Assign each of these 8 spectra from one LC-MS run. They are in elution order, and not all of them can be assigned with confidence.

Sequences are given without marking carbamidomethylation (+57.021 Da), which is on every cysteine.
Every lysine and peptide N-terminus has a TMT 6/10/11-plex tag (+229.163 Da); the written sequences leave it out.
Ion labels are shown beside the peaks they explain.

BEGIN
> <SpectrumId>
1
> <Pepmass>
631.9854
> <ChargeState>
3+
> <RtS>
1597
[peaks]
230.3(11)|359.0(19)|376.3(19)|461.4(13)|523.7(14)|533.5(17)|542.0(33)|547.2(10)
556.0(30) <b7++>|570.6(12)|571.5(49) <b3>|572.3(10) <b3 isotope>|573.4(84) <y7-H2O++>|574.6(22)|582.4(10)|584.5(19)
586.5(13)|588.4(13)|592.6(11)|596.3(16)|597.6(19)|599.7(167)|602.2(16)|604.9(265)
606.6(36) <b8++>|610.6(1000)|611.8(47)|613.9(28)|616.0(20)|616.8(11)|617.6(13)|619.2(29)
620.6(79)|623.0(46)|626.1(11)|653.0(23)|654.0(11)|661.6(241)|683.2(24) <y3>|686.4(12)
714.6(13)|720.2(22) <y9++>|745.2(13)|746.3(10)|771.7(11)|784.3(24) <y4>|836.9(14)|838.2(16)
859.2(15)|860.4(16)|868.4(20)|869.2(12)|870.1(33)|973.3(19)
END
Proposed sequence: ILDCQNHTCM(ox)K
Confidence: 0.90

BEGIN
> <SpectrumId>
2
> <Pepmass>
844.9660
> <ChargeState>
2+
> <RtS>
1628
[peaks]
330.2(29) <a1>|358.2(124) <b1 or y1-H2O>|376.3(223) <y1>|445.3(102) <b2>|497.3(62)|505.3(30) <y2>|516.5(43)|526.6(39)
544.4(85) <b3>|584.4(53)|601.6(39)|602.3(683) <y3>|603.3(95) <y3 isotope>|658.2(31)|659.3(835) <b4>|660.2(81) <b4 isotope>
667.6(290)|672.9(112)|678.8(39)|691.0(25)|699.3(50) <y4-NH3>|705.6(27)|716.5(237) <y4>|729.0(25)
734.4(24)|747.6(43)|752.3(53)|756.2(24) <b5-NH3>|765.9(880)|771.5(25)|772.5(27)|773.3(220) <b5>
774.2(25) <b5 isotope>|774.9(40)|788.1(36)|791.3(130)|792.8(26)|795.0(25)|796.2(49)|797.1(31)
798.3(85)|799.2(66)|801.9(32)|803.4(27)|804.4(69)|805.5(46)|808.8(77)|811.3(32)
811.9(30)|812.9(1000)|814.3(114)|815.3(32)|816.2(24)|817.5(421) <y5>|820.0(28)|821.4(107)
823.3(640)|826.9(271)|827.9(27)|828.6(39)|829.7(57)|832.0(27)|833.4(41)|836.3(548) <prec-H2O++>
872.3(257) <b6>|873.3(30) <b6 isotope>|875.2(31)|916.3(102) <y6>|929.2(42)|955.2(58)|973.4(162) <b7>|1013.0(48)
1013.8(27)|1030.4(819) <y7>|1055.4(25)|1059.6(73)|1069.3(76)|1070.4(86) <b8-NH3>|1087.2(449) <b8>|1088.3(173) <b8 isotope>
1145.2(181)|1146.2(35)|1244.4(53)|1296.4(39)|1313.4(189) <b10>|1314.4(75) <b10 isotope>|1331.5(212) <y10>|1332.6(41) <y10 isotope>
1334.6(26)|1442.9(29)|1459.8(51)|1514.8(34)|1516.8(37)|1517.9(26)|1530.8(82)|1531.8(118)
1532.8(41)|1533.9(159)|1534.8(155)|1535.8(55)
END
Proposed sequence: QSVDNVTNPEK
Confidence: 0.99

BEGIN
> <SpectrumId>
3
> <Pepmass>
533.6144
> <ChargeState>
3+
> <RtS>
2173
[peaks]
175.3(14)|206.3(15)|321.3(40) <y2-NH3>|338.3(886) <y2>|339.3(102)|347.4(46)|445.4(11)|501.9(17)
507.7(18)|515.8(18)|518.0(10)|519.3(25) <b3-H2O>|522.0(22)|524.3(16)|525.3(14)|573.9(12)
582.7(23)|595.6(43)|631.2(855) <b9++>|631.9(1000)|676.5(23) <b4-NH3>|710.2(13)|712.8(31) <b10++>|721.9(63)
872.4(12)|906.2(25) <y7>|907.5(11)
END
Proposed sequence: YGSRPVWADYR
Confidence: 0.99

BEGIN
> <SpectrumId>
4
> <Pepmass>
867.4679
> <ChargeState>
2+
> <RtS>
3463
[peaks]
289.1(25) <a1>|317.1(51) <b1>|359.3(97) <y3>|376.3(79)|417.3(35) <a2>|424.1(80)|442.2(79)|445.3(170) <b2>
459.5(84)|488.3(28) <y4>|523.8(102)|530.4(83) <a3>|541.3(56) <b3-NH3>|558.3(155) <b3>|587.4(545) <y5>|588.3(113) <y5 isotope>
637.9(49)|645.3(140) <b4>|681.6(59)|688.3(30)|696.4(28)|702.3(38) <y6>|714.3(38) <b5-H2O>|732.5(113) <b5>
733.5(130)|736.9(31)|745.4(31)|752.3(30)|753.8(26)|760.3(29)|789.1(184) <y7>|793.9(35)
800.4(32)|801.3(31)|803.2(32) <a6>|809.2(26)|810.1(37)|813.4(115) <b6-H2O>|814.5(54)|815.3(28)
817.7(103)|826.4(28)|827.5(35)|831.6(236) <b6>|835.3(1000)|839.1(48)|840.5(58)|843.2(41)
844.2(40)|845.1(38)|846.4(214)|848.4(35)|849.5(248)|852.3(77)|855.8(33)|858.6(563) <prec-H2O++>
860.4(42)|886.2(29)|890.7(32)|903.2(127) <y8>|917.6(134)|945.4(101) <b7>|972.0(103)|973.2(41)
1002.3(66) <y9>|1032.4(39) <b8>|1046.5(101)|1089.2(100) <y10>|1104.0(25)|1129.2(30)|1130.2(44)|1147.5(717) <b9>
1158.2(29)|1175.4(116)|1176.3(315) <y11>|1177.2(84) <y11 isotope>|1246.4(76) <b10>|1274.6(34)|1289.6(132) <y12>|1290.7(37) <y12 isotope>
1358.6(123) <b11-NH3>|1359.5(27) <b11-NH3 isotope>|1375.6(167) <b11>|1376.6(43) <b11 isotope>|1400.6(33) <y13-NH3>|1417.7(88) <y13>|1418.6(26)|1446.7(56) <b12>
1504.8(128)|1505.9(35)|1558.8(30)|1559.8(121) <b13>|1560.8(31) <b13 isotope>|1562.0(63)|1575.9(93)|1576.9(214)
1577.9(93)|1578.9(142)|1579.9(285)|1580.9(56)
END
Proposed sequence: SQISSVNSDVEALR
Confidence: 0.99

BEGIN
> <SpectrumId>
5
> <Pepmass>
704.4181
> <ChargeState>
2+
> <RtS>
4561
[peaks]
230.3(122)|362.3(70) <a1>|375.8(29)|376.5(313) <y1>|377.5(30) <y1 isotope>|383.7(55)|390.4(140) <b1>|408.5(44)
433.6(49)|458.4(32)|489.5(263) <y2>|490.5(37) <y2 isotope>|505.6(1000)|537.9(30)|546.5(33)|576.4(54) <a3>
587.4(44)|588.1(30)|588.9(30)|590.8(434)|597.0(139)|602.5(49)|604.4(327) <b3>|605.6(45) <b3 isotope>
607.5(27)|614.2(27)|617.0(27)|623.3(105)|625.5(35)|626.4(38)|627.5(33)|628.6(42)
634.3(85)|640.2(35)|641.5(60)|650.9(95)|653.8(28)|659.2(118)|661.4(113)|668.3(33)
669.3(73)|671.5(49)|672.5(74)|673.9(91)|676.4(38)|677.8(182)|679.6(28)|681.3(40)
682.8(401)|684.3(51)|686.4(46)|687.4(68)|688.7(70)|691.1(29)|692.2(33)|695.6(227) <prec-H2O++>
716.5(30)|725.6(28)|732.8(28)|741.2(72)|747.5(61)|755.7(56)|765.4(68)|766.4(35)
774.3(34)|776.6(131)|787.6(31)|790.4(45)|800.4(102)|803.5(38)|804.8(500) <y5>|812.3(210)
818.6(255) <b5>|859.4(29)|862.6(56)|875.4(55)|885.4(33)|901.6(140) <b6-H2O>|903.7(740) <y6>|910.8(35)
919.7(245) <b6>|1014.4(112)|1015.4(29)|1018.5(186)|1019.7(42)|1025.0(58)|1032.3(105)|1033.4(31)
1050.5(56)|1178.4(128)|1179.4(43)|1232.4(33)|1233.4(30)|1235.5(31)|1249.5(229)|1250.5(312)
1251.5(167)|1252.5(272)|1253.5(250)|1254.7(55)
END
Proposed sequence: CDVTLTLK
Confidence: 0.98

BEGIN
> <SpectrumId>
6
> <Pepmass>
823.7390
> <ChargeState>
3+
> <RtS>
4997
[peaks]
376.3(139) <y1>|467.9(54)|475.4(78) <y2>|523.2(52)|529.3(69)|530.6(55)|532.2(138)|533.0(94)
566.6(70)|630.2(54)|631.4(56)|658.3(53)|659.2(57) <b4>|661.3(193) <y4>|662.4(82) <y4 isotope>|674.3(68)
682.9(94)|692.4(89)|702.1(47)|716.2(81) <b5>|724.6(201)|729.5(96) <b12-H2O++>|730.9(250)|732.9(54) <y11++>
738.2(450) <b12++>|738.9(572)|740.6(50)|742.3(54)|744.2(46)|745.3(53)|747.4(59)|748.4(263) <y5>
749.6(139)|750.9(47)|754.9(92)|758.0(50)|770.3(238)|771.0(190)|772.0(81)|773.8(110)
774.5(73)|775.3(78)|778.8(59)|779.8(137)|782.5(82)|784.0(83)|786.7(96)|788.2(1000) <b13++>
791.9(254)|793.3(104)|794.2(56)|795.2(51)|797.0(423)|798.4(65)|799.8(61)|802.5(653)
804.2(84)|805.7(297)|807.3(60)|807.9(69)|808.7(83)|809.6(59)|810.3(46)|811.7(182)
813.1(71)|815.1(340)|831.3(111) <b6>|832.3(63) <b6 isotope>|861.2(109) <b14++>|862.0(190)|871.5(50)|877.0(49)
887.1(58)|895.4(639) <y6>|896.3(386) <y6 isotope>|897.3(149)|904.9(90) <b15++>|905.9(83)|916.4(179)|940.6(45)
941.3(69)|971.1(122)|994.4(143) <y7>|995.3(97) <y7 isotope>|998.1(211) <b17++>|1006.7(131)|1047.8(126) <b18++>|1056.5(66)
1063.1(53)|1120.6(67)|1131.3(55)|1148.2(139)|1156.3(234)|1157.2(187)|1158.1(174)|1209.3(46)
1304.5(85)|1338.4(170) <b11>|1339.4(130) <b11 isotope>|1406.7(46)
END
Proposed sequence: GNEEGDSSGFEHVFSGEVK
Confidence: 0.99

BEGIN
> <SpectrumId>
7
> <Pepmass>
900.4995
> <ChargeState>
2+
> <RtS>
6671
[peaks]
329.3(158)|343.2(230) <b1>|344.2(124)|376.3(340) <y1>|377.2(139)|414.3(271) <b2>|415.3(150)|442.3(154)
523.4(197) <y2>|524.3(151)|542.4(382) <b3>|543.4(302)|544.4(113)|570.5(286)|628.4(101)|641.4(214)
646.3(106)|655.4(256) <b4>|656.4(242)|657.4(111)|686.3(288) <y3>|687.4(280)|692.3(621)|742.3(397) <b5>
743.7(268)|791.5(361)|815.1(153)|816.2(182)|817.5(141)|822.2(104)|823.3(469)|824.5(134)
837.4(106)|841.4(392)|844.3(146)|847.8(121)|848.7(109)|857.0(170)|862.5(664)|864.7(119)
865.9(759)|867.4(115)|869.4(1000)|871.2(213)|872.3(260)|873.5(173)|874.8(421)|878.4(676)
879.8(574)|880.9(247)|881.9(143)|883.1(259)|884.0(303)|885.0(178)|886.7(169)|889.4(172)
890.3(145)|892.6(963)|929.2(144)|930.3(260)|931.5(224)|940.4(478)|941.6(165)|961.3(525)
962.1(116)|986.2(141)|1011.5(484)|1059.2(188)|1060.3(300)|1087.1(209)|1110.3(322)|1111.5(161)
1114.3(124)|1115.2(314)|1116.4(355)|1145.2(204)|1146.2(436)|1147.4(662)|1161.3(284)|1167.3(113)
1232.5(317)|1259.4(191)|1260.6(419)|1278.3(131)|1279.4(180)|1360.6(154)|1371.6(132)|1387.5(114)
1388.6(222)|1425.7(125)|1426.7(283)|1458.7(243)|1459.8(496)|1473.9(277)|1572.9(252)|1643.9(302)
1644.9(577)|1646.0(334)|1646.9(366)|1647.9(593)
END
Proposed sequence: LAQLSENEYFK
Confidence: 0.90

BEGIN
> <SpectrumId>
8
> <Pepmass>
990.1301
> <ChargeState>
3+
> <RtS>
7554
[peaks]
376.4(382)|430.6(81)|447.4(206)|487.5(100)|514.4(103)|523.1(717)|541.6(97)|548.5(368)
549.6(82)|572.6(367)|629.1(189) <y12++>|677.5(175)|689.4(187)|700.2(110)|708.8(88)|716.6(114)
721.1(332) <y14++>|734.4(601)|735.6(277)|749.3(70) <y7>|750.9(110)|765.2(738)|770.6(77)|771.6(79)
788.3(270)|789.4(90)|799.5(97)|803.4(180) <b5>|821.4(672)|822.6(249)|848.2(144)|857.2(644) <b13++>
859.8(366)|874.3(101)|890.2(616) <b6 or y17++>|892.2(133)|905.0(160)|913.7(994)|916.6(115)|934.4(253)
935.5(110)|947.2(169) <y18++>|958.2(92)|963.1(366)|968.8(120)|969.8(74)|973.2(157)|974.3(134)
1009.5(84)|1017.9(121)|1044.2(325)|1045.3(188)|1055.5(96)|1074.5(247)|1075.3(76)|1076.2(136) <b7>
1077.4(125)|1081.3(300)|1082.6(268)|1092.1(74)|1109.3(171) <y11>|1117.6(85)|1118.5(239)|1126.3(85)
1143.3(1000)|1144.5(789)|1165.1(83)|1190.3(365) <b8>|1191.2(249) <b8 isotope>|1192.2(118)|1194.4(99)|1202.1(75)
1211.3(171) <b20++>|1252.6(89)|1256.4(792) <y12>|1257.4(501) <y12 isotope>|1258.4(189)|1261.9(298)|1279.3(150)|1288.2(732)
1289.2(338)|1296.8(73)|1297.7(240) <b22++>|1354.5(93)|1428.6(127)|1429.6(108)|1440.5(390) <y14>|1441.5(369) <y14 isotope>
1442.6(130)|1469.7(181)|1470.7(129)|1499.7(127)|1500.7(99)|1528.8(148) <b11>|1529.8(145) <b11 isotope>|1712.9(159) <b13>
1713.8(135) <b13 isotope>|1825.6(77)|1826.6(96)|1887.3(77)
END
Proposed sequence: TVNCVSWNPQIPSM(ox)MASASDDGTVR
Confidence: 0.65
Competing matches: TVNCVSWNPQIPSMM(ox)ASASDDGTVR, probability 0.25

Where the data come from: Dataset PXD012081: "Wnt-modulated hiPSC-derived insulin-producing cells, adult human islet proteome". The sample was prepared from Homo sapiens. The sample: run type: fraction series; material: hiPSC-derived pancreatic endocrine cells and adult pancreatic islets (mixed in TMT pool); extract: basic pH reversed-phase peptide fraction. Digested with trypsin. The mass spectrometer used was Orbitrap Fusion, with CID as the fragmentation method. Fragments were measured at unit resolution, so match them within 0.5 m/z.